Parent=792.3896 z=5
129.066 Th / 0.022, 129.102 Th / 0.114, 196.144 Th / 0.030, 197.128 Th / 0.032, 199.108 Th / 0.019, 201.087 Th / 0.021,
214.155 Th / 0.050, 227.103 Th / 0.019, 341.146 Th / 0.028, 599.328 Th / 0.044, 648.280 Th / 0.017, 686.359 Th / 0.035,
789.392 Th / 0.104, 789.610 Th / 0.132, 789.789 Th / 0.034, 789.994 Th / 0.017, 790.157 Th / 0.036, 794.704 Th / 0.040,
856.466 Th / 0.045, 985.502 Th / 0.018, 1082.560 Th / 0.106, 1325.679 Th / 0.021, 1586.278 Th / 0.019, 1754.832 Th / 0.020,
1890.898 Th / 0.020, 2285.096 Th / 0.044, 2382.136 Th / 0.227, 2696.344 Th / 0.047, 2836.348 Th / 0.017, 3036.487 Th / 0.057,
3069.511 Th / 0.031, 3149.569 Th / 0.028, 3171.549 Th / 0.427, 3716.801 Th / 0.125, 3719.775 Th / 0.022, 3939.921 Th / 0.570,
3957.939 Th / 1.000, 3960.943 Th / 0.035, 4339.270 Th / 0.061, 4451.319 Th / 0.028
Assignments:
| m/z | ion |
|---|---|
| 599.328 | y5 |
| 686.359 | y6 +S |
| 856.466 | y8 +GL |
| 985.502 | y9 +E |
| 1082.560 | y10 +P |
| 1325.679 | y12 +DK |
| 1754.832 | y16 |
| 3069.511 | y28 |
| 3716.801 | y34 |
| 214.155 | a2 |
| 3957.939 | precursor |
Potential peptides:
1. QIAECCKLPTTLELGHCIIHAENDDKPEGLSPNVNR (probable)
Elemental formula: C167H273N49O56S3 | Calculated mass: 3956.9183 Da | Mass error: -1.7 ppm | Matched intensity: 40% | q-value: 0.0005 | Order taken from the database: Q1-I2, A3-L8, P9-H20, A21-D24, D25-K26, G29-L30, P32-R36

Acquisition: The protease used was trypsin. MS/MS acquired on Q Exactive.